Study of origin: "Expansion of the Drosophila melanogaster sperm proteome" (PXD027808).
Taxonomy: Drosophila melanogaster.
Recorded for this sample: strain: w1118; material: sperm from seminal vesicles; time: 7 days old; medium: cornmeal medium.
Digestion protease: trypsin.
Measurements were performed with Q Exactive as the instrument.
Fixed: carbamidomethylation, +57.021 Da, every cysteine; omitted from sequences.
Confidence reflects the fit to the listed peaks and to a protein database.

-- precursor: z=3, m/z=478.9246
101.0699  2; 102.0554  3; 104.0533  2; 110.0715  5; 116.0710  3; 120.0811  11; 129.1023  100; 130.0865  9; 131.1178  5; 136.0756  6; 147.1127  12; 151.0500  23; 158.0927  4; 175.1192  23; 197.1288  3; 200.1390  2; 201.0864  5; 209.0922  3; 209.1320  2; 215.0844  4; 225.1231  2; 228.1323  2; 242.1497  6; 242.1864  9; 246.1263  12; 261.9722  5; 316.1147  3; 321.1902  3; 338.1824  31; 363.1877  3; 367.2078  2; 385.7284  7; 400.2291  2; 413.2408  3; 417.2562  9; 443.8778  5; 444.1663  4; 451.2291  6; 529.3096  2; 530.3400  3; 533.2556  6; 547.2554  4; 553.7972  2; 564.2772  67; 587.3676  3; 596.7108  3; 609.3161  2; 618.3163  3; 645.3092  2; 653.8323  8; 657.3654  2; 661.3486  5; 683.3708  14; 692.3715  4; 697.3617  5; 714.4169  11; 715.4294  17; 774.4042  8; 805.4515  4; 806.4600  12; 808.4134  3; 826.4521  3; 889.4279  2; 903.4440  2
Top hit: KAELNAFKDEAAK (prob. 90%)
Mods: none
Bond coverage: 8 of 12
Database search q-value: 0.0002
Observed mass: 1433.752 Da
Stretches of unproven order: L4-A6, D9-A11
Fragment matches: 102.0554 imm(E); 120.0811 imm(F); 129.1023 y(1)-18; 130.0865 y(1)-17; 147.1127 y(1); 200.1390 b(2); 533.2556 y(5); 553.7972 y(10)(2+); 609.3161 b(11)(2+); 618.3163 y(11)(2+); 653.8323 y(12)(2+); 661.3486 y(6); 774.4042 b(7); 808.4134 y(7)